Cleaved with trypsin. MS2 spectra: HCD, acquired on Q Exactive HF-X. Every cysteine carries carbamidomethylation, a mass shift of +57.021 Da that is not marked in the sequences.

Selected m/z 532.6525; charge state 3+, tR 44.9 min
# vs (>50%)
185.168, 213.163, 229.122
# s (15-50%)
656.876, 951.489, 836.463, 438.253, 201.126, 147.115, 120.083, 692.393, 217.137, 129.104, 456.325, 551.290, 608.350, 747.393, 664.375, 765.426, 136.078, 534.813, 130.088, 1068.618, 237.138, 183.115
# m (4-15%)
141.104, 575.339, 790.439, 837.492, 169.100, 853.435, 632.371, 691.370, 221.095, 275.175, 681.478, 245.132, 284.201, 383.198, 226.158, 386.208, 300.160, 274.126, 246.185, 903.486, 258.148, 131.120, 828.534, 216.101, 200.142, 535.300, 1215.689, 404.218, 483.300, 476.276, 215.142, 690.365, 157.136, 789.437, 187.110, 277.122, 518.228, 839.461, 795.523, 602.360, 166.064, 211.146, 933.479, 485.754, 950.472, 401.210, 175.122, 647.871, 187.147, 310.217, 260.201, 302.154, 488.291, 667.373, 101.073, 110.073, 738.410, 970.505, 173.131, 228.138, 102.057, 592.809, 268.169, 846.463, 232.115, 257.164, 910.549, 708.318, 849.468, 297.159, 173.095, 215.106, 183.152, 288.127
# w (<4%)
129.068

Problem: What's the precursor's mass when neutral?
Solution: Using (m/z − 1.00728) × 3, the mass is 1594.936 Da.

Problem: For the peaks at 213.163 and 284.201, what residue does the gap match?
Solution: Spacing 71.038 -> alanine (A), residue mass 71.037.

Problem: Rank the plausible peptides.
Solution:
1. VLAPFGTDNPKPLVK	99%

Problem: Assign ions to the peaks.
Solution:
y1 +K 147.115
y2 +V 246.185
y4 +PL 456.325
y6 +PK 681.478
y7 +N 795.523
y8 +D 910.549
y10 +GT 1068.618
y10²⁺ 534.813
y11 +F 1215.689
y11²⁺ 608.350
y12²⁺ +P 656.876
y12³⁺ 438.253
y13²⁺ +A 692.393
b2 +VL 213.163
b3 +A 284.201
y1-H2O 129.104
y1-NH3 130.088
y12-H2O²⁺ 647.871
b13-NH3²⁺ 667.373
a2 185.168
PFG internal 302.154
PLV internal 310.217
immonium F 120.083
Probable co-eluting peptide: IDATLFEQK (2+), giving b2 229.122, y2 275.175, b3 300.160, b4 401.210, y3 404.218, y4 551.290, y5 664.375, y6 765.426, y7 836.463, y8 951.489